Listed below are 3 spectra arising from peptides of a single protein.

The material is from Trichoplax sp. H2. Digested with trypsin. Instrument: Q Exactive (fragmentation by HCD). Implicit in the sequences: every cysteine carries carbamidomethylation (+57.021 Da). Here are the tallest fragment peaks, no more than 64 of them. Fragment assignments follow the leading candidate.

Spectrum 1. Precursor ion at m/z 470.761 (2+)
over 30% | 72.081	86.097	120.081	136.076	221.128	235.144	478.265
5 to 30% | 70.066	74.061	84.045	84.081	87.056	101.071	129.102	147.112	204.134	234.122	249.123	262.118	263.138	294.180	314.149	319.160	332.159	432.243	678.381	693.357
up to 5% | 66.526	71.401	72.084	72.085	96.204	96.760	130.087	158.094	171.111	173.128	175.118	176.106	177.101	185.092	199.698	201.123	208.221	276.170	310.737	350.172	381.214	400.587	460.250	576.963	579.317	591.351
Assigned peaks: 70.066 imm. P | 72.081 imm. V | 84.081 imm. K-NH3 | 86.097 imm. L/I | 120.081 imm. F | 129.102 y(1)-H2O | 130.087 y(1)-NH3 | 136.076 imm. Y | 147.112 y(1) | 173.128 SL-CO internal | 185.092 PS internal | 201.123 SL internal | 235.144 a(2) | 263.138 b(2) | 276.170 y(2)-H2O | 294.180 y(2) | 332.159 b(3)-H2O | 350.172 b(3) | 381.214 y(3) | 460.250 y(4)-H2O | 478.265 y(4) | 591.351 y(5) | 678.381 y(6)
Call: VYSLPSFK, high, 99%

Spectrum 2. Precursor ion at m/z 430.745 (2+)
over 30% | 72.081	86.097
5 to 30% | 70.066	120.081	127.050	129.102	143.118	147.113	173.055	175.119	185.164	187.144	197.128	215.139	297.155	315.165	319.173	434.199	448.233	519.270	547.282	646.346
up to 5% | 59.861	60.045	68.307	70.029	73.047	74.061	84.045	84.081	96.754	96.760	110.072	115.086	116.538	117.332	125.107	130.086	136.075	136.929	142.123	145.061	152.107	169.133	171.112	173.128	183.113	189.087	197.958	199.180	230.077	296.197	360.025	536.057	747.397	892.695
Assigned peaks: 60.045 imm. S | 72.081 imm. V | 74.061 imm. T | 86.097 imm. L/I | 127.050 GS-H2O internal | 145.061 GS internal | 173.055 DG internal | 175.119 y(1) | 187.144 a(2) | 197.128 b(2)-H2O | 215.139 b(2) | 296.197 b(3)-H2O | 315.165 y(6)-NH3++ | 319.173 y(3) | 434.199 y(4) | 547.282 y(5) | 646.346 y(6) | 747.397 y(7)
Call: LTVIDGSR, high, 99%

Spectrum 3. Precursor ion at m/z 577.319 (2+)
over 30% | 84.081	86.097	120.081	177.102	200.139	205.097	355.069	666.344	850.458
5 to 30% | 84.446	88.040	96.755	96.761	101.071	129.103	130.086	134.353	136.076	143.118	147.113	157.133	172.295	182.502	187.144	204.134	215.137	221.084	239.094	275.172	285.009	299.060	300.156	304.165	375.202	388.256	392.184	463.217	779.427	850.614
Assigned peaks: 84.081 imm. K-NH3 | 86.097 imm. L/I | 88.040 imm. D | 120.081 imm. F | 129.103 y(1)-H2O | 130.086 y(1)-NH3 | 136.076 imm. Y | 147.113 y(1) | 177.102 a(2) | 204.134 y(2) | 205.097 b(2) | 275.172 y(3) | 300.156 DLA internal | 304.165 b(3) | 375.202 b(4) | 388.256 y(4) | 392.184 LYD internal | 463.217 ALYD internal | 666.344 y(6) | 779.427 y(7) | 850.458 y(8)
Call: GFVALYDLAGK, high, 99%

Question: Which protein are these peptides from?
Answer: Lethal giant larvae homologue 2 domain-containing protein (TRIADDRAFT_31093, B3S8G3, Trichoplax adhaerens).

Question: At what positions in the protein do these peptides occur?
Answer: GFVALYDLAGK (177-187), VYSLPSFK (765-772), LTVIDGSR (779-786).

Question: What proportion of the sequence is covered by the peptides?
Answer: 3% (27 of 900 residues).